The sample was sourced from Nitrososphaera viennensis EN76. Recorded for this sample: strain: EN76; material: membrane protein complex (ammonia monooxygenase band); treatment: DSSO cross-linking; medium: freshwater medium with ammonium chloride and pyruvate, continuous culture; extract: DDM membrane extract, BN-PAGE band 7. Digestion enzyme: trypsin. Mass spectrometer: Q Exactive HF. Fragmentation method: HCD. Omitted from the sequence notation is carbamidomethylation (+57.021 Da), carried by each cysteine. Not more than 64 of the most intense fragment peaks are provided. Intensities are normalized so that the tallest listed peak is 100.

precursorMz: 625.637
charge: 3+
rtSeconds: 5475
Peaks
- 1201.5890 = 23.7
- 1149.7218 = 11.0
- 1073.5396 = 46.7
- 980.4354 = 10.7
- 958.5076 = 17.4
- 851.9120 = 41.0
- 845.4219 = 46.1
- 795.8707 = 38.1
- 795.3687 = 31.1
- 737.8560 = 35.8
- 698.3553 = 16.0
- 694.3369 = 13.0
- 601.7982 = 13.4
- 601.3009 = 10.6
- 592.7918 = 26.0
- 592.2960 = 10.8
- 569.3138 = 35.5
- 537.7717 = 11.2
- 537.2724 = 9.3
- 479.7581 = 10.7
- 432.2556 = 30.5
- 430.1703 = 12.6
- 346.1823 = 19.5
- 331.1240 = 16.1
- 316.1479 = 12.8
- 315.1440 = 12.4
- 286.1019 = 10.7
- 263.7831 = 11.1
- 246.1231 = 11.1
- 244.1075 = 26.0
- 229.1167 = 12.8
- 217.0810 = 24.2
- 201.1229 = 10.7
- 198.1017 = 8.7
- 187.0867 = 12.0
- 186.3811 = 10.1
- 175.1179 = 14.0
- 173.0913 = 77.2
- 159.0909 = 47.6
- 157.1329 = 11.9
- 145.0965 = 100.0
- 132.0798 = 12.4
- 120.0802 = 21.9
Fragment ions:
a2 145.10
b2 173.09
Imm-W 159.09
y9 1073.54
y7 845.42
y14++ 851.91
y13++ isotope 795.87
y12++ 737.86
y5 569.31
y13++ 795.37
y4 432.26
y10-NH3++ 592.79
y10 1201.59
Imm-F 120.08
y8 958.51
y6 698.36
y1 175.12
y10++ isotope 601.80
y11++ 694.34
internal-LD 229.12
internal-LDS 316.15
internal-WQD 430.17
internal-WQ 315.14
y9++ isotope 537.77
y10-H2O++ 592.30
internal-SL 201.12
y8++ 479.76
y10++ 601.30
y9++ 537.27
Proposed sequence: TALDSWQDIFEHGSLR
Confidence in the match: near certain
PTMs: none
Formula: C83H123N23O27
Matched intensity: 80%
Backbone bonds with an ion: 12 of 15
Organism: Nitrososphaera viennensis